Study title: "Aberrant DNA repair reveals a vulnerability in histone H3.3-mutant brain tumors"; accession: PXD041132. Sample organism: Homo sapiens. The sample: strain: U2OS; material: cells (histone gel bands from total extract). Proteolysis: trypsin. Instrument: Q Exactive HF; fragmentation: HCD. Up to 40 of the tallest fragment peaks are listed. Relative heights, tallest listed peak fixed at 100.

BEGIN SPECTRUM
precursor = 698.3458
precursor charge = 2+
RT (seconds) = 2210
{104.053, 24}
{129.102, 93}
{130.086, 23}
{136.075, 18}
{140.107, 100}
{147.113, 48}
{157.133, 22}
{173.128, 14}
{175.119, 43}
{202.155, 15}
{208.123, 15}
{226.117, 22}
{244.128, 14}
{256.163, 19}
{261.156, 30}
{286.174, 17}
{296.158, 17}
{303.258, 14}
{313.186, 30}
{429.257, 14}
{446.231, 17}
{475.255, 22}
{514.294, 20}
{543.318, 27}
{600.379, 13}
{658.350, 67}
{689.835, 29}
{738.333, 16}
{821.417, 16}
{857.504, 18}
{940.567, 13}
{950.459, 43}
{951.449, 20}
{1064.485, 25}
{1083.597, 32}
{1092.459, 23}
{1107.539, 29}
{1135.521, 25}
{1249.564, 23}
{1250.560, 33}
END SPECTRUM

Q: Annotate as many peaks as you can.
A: {"147.113": "y1", "261.156": "y2", "446.231": "y4", "738.333": "y6", "543.318": "b5", "658.350": "b6", "821.417": "b7", "950.459": "b8", "1064.485": "b9", "1135.521": "b10", "1249.564": "b11", "129.102": "y1-H2O", "130.086": "y1-NH3", "244.128": "y2-NH3", "689.835": "precursor-NH3^2", "136.075": "imm Y", "1250.560": "b11 isotope"}

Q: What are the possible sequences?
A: SRSLVDYENANK - confident